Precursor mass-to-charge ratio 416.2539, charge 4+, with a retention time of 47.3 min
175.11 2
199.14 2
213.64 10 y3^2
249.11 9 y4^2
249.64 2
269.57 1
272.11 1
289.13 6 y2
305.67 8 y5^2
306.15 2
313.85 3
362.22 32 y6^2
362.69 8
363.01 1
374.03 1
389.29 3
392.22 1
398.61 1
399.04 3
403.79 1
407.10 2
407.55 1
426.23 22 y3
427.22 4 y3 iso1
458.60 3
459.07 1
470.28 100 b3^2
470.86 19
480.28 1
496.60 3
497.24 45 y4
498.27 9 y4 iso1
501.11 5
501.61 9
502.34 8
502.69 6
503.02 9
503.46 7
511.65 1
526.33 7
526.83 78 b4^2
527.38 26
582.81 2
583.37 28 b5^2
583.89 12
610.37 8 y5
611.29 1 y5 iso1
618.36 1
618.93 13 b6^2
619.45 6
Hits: {"(+304.21)-SK(+304.21)DLLAHNR": "secure, 99%"}
Mods: a TMTpro tag on the N-terminus and a TMTpro tag on K2
Molecular formula: C60[13C]14H126N18[15N]4O20
Precursor error: -0.3 ppm
Share of listed intensity explained: 70%
Bond coverage: 5 of 8
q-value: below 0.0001
Stretches of unproven order: S1-D3, N8-R9

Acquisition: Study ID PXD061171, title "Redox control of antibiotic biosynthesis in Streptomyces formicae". The specimen is from Streptomyces formicae. Peptides were produced with trypsin as the protease. Note that the data were acquired on Orbitrap Eclipse with CID fragmentation. Expect fragment mass errors of up to 0.5 m/z.